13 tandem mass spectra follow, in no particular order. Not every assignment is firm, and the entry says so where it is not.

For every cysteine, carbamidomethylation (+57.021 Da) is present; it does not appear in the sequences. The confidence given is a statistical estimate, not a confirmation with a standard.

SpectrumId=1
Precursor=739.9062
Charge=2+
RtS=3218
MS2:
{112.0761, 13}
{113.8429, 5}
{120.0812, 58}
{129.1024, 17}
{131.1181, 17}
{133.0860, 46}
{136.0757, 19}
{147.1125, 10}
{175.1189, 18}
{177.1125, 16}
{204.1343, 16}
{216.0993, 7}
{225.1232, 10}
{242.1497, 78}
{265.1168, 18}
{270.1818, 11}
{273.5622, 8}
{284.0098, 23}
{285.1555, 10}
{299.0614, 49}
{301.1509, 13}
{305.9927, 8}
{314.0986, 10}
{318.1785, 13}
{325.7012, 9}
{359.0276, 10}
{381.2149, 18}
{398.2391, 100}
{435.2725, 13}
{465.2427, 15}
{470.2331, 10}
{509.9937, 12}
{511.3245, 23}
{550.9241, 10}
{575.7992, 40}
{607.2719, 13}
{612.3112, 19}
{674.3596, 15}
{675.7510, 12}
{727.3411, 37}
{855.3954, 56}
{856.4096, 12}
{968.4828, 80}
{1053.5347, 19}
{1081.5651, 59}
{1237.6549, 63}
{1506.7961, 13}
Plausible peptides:
1) [Acetyl]-VQKLLQDFFNGK, probability 0.99
Observed mass: 1477.798 Da
Interpreted peaks: 147.1125 y1, 204.1343 y2, 318.1785 y3, 465.2427 y4, 612.3112 y5, 727.3411 y6, 855.3954 y7, 968.4828 y8, 1081.5651 y9, 398.2391 b3, 511.3245 b4, 129.1024 y1-H2O, 301.1509 y3-NH3, 381.2149 b3-NH3, 242.1497 a2, 120.0812 immonium F

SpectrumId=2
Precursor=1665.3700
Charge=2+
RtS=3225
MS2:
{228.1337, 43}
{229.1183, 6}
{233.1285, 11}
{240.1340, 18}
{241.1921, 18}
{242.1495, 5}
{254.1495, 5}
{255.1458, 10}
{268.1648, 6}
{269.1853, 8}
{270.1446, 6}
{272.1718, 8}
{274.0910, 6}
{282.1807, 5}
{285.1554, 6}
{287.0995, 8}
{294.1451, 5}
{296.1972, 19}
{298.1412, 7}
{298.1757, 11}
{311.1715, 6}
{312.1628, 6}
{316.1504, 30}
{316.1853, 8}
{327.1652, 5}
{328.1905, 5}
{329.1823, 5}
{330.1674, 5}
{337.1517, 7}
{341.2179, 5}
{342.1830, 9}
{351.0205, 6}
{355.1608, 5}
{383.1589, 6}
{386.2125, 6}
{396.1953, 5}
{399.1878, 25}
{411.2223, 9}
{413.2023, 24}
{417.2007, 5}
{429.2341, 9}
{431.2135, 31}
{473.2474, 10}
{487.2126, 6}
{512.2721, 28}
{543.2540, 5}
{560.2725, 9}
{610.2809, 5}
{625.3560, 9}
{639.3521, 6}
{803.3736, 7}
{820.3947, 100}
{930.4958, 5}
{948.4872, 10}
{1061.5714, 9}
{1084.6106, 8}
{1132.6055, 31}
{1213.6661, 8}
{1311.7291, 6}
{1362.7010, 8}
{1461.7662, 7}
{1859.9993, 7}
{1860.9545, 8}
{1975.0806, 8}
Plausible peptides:
1) TITDVIN[Deamidated]IGIGGSDLGPLMVTEALKPYSSGGPR, probability 0.70
2) TITDVINIGIGGSDLGPLMVTEALKPYSSGGPR picked at isotope +1, probability 0.20
Observed mass: 3328.725 Da
Interpreted peaks under the best match: 272.1718 y2, 386.2125 y4, 473.2474 y5, 560.2725 y6, 820.3947 y8, 948.4872 y9, 1061.5714 y10, 1132.6055 y11, 1362.7010 y13, 1461.7662 y14, 930.4958 y18++, 316.1853 b3, 431.2135 b4, 255.1458 y2-NH3, 312.1628 y3-NH3, 543.2540 y6-NH3, 803.3736 y8-NH3, 298.1757 b3-H2O, 413.2023 b4-H2O, 512.2721 b5-H2O, 625.3560 b6-H2O, 228.1337 int GIG, 229.1183 int IN[Deamidated], 268.1648 int LGP, 285.1554 int GIGG, 298.1412 int TDV-H2O, 316.1504 int TDV, 330.1674 int ITD, 341.2179 int IGIG, 342.1830 int PLM, 429.2341 int ITDV

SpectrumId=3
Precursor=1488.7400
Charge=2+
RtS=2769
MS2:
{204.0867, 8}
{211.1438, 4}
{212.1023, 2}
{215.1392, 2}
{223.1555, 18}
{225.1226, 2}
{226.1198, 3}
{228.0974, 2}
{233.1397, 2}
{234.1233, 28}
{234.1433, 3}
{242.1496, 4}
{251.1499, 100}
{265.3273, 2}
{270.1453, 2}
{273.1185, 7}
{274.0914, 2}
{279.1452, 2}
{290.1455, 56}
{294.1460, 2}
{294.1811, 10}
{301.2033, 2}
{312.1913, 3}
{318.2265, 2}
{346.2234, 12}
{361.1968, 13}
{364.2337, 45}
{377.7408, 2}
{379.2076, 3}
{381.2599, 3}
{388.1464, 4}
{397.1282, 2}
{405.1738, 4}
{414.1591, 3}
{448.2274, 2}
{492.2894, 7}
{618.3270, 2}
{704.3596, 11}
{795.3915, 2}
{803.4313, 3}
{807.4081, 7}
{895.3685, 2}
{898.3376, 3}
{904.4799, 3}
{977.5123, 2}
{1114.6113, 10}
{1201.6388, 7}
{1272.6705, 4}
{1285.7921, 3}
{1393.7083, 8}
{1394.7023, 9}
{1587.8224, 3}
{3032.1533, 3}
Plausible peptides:
1) LHLQSTDYGNFLANEASPLTVSVIDDR picked at isotope +1, probability 0.80
Observed mass: 2975.465 Da (M+1 peak)
Interpreted peaks: 290.1455 y2, 405.1738 y3, 704.3596 y6, 803.4313 y7, 904.4799 y8, 1114.6113 y10, 1201.6388 y11, 1272.6705 y12, 251.1499 b2, 364.2337 b3, 492.2894 b4, 795.3915 b7, 273.1185 y2-NH3, 388.1464 y3-NH3, 233.1397 b2-H2O, 346.2234 b3-H2O, 223.1555 a2, 211.1438 int PL, 215.1392 int LT, 242.1496 int LQ, 294.1811 int PLT-H2O, 312.1913 int PLT, 379.2076 int HLQ

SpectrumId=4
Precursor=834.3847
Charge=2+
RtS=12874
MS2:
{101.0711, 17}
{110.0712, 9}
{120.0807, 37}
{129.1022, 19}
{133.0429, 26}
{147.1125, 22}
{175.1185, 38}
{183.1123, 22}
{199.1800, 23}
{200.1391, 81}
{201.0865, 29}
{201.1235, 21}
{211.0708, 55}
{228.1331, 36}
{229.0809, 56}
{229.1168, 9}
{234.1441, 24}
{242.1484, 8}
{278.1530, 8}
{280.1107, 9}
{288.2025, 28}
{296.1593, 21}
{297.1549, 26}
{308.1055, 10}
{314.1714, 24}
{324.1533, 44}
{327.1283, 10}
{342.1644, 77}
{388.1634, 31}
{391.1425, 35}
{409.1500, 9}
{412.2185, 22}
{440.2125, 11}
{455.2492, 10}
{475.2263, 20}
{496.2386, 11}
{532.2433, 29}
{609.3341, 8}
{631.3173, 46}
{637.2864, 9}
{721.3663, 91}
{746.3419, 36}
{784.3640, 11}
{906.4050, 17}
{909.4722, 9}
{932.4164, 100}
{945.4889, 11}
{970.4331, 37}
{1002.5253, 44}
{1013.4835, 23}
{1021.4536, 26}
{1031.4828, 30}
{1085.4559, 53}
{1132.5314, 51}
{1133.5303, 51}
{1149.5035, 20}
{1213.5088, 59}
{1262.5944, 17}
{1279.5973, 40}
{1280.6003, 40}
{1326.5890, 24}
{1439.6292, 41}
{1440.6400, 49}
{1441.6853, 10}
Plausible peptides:
1) NICFTVWDVGGQDR picked at isotope +1, probability 0.90
Observed mass: 1666.755 Da (M+1 peak)
Interpreted peaks: 175.1185 y1, 475.2263 y4, 532.2433 y5, 631.3173 y6, 746.3419 y7, 932.4164 y8, 1031.4828 y9, 1132.5314 y10, 1279.5973 y11, 1439.6292 y12, 228.1331 b2, 388.1634 b3, 1013.4835 y9-H2O, 200.1391 a2, 391.1425 int CFT-H2O, 409.1500 int CFT, 101.0711 immonium Q, 120.0807 immonium F, 133.0429 immonium C(cam), 1133.5303 y10 M+1, 1280.6003 y11 M+1, 1440.6400 y12 M+1

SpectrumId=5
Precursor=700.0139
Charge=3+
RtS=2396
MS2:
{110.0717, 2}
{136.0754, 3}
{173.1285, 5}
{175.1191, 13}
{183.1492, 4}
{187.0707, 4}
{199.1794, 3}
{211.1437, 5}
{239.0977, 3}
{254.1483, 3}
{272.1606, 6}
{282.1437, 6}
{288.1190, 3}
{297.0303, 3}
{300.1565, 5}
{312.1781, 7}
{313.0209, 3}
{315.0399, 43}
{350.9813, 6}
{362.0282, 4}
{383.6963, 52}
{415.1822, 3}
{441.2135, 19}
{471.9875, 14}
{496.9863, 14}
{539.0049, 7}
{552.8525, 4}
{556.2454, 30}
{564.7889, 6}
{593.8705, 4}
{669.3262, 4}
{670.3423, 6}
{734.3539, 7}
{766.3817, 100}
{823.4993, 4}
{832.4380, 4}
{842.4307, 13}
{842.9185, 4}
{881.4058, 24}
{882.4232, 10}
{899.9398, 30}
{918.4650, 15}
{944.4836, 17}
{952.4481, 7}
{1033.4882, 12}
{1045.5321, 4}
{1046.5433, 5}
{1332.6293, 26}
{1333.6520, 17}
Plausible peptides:
1) [Acetyl]-GSLDYRPLTTADPIDEHR, probability 0.99
Observed mass: 2097.020 Da
Interpreted peaks: 175.1191 y1, 312.1781 y2, 441.2135 y3, 556.2454 y4, 669.3262 y5, 766.3817 y6, 383.6963 y6++, 881.4058 y7, 952.4481 y8, 842.4307 y14++, 899.9398 y15++, 187.0707 b2, 300.1565 b3, 415.1822 b4, 734.3539 b6, 944.4836 b8, 1045.5321 b9, 1332.6293 b12, 282.1437 b3-H2O, 564.7889 b10-H2O++, 272.1606 a3, 183.1492 int PL-CO, 211.1437 int PL, 288.1190 int TAD, 110.0717 immonium H, 136.0754 immonium Y, 1046.5433 b9 M+1

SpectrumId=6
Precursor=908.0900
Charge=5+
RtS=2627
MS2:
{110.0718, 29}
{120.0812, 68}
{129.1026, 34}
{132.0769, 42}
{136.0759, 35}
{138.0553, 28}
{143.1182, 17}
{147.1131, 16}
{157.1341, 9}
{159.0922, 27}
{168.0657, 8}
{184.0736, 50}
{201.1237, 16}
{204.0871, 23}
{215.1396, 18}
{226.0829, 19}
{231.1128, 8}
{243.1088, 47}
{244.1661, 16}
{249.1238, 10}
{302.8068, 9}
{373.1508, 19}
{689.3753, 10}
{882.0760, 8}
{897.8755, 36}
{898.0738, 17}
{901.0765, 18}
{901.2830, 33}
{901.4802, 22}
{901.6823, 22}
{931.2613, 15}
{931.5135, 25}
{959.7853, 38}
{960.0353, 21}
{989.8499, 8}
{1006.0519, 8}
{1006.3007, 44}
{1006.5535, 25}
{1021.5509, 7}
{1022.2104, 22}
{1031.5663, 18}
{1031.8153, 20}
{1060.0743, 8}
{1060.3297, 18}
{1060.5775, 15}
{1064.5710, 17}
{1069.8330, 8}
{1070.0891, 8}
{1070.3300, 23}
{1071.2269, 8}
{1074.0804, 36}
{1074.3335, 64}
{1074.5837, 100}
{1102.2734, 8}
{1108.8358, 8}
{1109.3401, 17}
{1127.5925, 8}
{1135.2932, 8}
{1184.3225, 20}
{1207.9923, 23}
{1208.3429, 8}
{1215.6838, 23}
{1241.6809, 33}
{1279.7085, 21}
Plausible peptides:
1) NQGNTWLTAFVLKTFAQARAYIFIDEAHITQALIWLSQR picked at isotope +1, probability 0.60
Observed mass: 4535.414 Da (M+1 peak)
Interpreted peaks: 689.3753 y5, 1215.6838 y10, 1021.5509 y26+++, 243.1088 b2, 1074.5837 b19++, 226.0829 b2-NH3, 110.0718 immonium H, 120.0812 immonium F, 136.0759 immonium Y, 159.0922 immonium W

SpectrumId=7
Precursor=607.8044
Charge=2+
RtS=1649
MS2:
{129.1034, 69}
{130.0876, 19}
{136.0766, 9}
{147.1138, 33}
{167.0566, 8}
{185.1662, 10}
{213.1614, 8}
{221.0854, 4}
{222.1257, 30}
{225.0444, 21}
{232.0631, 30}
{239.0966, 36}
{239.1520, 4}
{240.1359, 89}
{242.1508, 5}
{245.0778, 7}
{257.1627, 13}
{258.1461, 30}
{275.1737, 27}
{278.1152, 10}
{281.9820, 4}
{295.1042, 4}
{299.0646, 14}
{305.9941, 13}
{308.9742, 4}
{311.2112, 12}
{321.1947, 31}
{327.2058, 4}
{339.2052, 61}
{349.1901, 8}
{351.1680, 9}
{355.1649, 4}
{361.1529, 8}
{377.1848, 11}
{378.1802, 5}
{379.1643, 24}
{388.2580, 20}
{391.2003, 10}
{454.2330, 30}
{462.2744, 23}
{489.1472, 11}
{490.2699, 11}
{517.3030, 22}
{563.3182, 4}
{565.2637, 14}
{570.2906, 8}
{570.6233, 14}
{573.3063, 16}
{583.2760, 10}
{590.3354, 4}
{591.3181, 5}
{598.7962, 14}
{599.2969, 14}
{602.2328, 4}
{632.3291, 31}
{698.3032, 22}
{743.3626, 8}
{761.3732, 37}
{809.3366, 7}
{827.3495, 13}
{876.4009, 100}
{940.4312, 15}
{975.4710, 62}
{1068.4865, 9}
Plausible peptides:
1) [Gln->pyro-Glu]-QKVDEDEIQK, probability 0.99
Observed mass: 1213.594 Da
Interpreted peaks: 147.1138 y1, 275.1737 y2, 388.2580 y3, 517.3030 y4, 632.3291 y5, 761.3732 y6, 876.4009 y7, 975.4710 y8, 240.1359 b2, 339.2052 b3, 454.2330 b4, 583.2760 b5, 698.3032 b6, 827.3495 b7, 940.4312 b8, 1068.4865 b9, 129.1034 y1-H2O, 130.0876 y1-NH3, 257.1627 y2-H2O, 258.1461 y2-NH3, 743.3626 y6-H2O, 222.1257 b2-H2O, 321.1947 b3-H2O, 565.2637 b5-H2O, 809.3366 b7-H2O, 311.2112 a3, 598.7962 p-H2O++, 242.1508 int IQ, 245.0778 int DE, 489.1472 int DEDE, 599.2969 p-H2O++ M+1

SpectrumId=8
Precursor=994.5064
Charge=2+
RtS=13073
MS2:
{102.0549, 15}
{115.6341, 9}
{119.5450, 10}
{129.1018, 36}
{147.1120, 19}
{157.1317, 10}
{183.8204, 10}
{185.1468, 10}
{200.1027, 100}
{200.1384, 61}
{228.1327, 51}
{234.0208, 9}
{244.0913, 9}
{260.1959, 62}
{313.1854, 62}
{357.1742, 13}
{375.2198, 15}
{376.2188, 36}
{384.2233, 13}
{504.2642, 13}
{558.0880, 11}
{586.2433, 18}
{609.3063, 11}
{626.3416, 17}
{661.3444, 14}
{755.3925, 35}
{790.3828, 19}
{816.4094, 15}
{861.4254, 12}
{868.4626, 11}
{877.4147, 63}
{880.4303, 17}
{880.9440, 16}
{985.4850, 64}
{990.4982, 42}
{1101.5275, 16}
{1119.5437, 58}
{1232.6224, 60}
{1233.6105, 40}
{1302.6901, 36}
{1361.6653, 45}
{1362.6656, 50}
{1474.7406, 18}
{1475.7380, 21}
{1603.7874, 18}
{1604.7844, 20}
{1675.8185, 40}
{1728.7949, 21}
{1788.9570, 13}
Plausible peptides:
1) AQLAELELELSEGDITQK picked at isotope +1, probability 0.90
Observed mass: 1986.998 Da (M+1 peak)
Interpreted peaks: 147.1120 y1, 376.2188 y3, 661.3444 y6, 790.3828 y7, 877.4147 y8, 990.4982 y9, 1119.5437 y10, 1232.6224 y11, 1361.6653 y12, 1474.7406 y13, 1603.7874 y14, 200.1027 b2, 313.1854 b3, 384.2233 b4, 626.3416 b6, 755.3925 b7, 868.4626 b8, 129.1018 y1-H2O, 1101.5275 y10-H2O, 609.3063 b6-NH3, 985.4850 p-NH3++, 102.0549 immonium E, 1362.6656 y12 M+1, 1475.7380 y13 M+1, 1604.7844 y14 M+1

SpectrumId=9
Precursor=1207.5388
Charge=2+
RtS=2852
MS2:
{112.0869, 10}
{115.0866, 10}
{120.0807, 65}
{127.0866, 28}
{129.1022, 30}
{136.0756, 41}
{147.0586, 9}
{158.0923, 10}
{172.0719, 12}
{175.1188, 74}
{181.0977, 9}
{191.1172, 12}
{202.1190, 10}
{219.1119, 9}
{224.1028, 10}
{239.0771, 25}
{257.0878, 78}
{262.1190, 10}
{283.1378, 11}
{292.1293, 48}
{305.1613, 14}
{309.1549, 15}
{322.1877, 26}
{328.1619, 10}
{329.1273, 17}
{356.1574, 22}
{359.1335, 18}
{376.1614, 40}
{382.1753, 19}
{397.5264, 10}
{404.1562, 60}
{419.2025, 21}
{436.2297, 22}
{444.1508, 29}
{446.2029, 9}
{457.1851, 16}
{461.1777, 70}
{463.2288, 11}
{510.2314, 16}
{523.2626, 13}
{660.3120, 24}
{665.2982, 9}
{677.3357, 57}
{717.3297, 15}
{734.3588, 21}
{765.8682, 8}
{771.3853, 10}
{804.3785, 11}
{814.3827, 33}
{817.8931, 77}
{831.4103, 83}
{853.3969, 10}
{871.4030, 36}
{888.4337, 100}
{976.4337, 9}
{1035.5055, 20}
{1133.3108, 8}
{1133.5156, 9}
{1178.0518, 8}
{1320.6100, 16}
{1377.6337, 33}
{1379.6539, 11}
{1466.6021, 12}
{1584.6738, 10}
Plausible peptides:
1) [Acetyl]-GGNFGFGDSRGGGGNFGPGPGSNFR, probability 0.90
Observed mass: 2413.063 Da
Interpreted peaks: 175.1188 y1, 322.1877 y2, 436.2297 y3, 523.2626 y4, 677.3357 y6, 734.3588 y7, 831.4103 y8, 888.4337 y9, 1035.5055 y10, 1320.6100 y14, 1377.6337 y15, 158.0923 y1-NH3, 305.1613 y2-NH3, 419.2025 y3-NH3, 660.3120 y6-NH3, 717.3297 y7-NH3, 814.3827 y8-NH3, 871.4030 y9-NH3, 457.1851 b5-H2O, 172.0719 int GN, 262.1190 int NF, 309.1549 int GPGP, 356.1574 int PGSN, 376.1614 int GNFG, 510.2314 int PGPGSN, 112.0869 immonium R-NH3, 120.0807 immonium F

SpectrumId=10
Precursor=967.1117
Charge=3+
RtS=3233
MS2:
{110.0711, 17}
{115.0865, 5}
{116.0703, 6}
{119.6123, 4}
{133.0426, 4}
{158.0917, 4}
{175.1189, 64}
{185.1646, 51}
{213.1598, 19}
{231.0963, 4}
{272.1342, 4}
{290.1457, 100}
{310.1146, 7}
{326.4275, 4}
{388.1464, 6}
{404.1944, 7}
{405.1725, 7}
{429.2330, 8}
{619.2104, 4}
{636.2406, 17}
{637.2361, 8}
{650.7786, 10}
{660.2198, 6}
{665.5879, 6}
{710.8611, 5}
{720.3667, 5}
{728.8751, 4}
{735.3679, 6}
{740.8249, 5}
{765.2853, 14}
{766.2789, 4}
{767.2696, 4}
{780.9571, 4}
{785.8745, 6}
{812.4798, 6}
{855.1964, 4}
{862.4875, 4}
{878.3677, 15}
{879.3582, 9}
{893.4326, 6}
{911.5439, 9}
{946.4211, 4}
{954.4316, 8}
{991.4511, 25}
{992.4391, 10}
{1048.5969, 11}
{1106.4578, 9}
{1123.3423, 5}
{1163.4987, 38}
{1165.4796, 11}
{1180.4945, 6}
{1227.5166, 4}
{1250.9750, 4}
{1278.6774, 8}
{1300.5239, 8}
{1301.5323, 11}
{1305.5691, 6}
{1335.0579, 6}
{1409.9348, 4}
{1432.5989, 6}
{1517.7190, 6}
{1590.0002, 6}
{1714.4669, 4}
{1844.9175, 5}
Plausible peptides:
1) [Acetyl]-LVTDLTKVHTECCHGDLLECADDR, probability 0.75
2) LVTDLTK[Acetyl]VHTECCHGDLLECADDR, probability 0.15
Observed mass: 2898.313 Da
Interpreted peaks under the best match: 175.1189 y1, 290.1457 y2, 405.1725 y3, 636.2406 y5, 765.2853 y6, 878.3677 y7, 991.4511 y8, 1163.4987 y10, 650.7786 y11++, 720.3667 b12++, 158.0917 y1-NH3, 272.1342 y2-H2O, 388.1464 y3-NH3, 619.2104 y5-NH3, 946.4211 b16-NH3++, 231.0963 int TE, 310.1146 int HGD, 429.2330 int VTDL, 110.0711 immonium H, 133.0426 immonium C(cam)

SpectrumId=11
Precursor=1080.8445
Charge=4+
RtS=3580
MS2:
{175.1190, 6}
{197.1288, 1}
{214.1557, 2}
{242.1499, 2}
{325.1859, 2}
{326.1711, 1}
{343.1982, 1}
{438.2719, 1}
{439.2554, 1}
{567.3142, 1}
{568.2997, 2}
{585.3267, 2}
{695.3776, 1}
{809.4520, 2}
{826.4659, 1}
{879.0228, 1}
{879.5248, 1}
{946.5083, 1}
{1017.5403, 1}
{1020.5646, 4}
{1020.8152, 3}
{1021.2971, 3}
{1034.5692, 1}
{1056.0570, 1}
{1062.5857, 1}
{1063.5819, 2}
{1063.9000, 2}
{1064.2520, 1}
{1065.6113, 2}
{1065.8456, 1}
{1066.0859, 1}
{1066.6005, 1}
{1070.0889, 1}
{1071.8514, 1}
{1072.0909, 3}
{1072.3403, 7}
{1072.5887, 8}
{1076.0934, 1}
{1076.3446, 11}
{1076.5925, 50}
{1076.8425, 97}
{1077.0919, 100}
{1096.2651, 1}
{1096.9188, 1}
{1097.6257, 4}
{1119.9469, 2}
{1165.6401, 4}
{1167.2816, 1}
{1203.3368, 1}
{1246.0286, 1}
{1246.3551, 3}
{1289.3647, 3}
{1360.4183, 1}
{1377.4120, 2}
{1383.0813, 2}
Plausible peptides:
1) QLTLEQLHAVEISAVHSRDHGLEVLGLVRVPLYTQKDR, probability 0.90
Observed mass: 4319.349 Da
Interpreted peaks: 175.1190 y1, 1020.5646 y8, 879.0228 y15++, 1096.2651 y29+++, 1119.9469 y30+++, 1165.6401 y31+++, 1203.3368 y32+++, 1246.0286 y33+++, 1360.4183 y36+++, 242.1499 b2, 343.1982 b3, 585.3267 b5, 826.4659 b7, 1034.5692 b9, 567.3142 b10++, 325.1859 b3-H2O, 326.1711 b3-NH3, 438.2719 b4-H2O, 439.2554 b4-NH3, 568.2997 b5-NH3, 695.3776 b6-H2O, 809.4520 b7-NH3, 946.5083 b8-NH3, 1017.5403 b9-NH3, 1056.0570 b19-NH3++, 214.1557 a2, 1076.3446 p-H2O++++, 1076.5925 p-NH3++++, 879.5248 y15++ M+1, 1076.8425 p-NH3++++ M+1, 1077.0919 p-NH3++++ M+2, 1246.3551 y33+++ M+1

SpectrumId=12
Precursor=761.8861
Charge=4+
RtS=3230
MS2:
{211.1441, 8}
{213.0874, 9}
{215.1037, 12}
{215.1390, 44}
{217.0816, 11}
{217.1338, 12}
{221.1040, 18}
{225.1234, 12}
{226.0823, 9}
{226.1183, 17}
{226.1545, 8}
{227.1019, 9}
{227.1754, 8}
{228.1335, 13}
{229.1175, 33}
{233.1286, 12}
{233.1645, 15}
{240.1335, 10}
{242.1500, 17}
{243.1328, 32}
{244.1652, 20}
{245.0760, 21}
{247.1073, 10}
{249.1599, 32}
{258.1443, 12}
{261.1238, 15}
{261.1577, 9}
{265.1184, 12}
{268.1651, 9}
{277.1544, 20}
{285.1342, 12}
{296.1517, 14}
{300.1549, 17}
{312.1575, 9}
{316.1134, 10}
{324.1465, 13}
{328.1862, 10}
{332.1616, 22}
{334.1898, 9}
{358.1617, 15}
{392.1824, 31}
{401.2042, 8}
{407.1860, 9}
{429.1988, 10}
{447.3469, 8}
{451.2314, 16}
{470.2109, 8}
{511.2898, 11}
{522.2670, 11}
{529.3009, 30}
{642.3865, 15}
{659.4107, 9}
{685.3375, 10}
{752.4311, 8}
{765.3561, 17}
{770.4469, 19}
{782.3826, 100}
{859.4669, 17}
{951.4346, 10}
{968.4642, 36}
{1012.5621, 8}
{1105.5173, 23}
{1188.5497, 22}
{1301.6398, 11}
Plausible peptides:
1) KTLADLQLEYLDLYLM[Oxidation]HWPYAFER, probability 0.90
Observed mass: 3043.515 Da
Interpreted peaks: 451.2314 y3, 226.1183 y3++, 522.2670 y4, 685.3375 y5, 782.3826 y6, 968.4642 y7, 1105.5173 y8, 529.3009 b5, 642.3865 b6, 770.4469 b7, 1012.5621 b9, 765.3561 y6-NH3, 951.4346 y7-NH3, 1301.6398 y10-CH4SO, 511.2898 b5-H2O, 752.4311 b7-H2O, 300.1549 int LAD, 332.1616 int PYA, 392.1824 int YLD, 401.2042 int TLAD

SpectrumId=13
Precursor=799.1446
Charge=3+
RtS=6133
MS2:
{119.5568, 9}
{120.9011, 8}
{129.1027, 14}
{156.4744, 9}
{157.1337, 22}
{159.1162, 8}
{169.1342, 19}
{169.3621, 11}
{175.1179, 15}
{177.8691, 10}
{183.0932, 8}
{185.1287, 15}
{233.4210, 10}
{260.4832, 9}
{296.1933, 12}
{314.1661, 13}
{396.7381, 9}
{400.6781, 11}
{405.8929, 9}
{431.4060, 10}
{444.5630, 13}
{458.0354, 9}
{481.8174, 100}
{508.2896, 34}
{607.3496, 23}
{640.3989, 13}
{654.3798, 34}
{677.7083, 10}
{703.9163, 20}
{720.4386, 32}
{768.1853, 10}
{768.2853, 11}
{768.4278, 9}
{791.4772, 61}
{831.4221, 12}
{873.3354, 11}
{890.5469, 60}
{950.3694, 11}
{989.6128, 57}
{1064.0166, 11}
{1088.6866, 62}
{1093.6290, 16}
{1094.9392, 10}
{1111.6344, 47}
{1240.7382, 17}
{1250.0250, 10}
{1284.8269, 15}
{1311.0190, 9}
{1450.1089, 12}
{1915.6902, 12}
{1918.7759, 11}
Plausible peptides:
1) ALEILDKISQPVVVVAIVGLYR, probability 0.99
Observed mass: 2394.412 Da
Interpreted peaks: 175.1179 y1, 508.2896 y4, 607.3496 y5, 720.4386 y6, 791.4772 y7, 890.5469 y8, 989.6128 y9, 1088.6866 y10, 185.1287 b2, 314.1661 b3, 1111.6344 b10, 654.3798 b12++, 703.9163 b13++, 1093.6290 b10-H2O, 157.1337 a2

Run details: Derived from Homo sapiens. Peptides were generated by digestion with trypsin. Frag. method: HCD.